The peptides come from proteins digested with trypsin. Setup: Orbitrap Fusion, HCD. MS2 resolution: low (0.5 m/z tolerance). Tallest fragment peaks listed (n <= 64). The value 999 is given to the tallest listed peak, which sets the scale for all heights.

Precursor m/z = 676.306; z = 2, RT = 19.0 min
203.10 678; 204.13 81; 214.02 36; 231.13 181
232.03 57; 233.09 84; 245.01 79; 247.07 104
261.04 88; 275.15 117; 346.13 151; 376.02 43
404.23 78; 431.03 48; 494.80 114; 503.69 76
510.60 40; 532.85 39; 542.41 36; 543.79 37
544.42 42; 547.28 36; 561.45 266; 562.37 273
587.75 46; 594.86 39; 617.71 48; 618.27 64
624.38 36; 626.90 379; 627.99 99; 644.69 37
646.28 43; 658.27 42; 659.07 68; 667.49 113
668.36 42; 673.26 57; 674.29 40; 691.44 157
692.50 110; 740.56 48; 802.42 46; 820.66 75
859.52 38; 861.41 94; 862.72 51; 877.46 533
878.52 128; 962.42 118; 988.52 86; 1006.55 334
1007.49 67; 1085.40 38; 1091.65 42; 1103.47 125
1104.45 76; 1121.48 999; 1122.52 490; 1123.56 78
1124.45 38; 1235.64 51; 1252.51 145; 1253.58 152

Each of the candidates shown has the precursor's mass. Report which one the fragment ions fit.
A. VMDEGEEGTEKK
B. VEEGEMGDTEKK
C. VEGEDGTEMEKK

Best fit: A

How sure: confident, 99%
Peak annotations:
275.15 → y2
404.23 → y3
562.37 → y5
691.44 → y6
877.46 → y8
1006.55 → y9
503.69 → y9 2+
1121.48 → y10
561.45 → y10 2+
1252.51 → y11
626.90 → y11 2+
231.13 → b2
346.13 → b3
544.42 → y5-H2O
802.42 → y7-H2O
859.52 → y8-H2O
988.52 → y9-H2O
494.80 → y9-H2O 2+
1103.47 → y10-H2O
203.10 → a2
667.49 → precursor-H2O 2+
878.52 → y8 M+1
1007.49 → y9 M+1
1122.52 → y10 M+1